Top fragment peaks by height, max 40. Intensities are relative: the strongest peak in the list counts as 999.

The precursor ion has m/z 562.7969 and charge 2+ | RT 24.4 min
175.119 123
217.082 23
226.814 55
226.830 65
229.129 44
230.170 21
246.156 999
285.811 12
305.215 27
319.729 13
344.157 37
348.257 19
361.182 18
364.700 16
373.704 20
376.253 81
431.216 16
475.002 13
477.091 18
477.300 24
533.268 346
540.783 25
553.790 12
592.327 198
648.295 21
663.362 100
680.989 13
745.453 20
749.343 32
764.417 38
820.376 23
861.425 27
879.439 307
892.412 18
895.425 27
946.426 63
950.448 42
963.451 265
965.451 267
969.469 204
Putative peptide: [TMTpro]-ATDATDAR
Estimated probability: 99%
Not ruled out: n/a
Mods: a TMTpro tag on the N-terminus | Elemental formula: C39[13C]7H78N12[15N]2O18 | Calculated monoisotopic mass: 1123.5794 Da | Precursor error: -0.1 ppm | Explained intensity: 67% | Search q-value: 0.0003 | Protein: Uncharacterized protein (Bd3010, Q6MIY4) | Observed mass: 1123.579 Da
Peak identities: 175.119 [y1], 217.082 [internal-TD], 229.129 [y2-NH3], 246.156 [y2], 305.215 [whole tag], 344.157 [y3-NH3], 348.257 [a1], 361.182 [y3], 376.253 [b1], 477.300 [b2], 533.268 [y5], 553.790 [parent-H2O++], 592.327 [b3], 648.295 [y6], 663.362 [b4], 749.343 [y7], 764.417 [b5], 861.425 [b6-H2O], 879.439 [b6]

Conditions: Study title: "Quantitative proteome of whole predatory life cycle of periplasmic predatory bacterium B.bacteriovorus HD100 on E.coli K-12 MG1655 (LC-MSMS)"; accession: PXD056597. The biological source of the sample is Bdellovibrio bacteriovorus HD100. Recorded for this sample: strain: HD100 and K-12 MG1655; material: cell pellet; genotype: wild type; medium: Ca/HEPES buffer. Digestion of the proteins employed trypsin. The spectra were recorded on Orbitrap Fusion Lumos.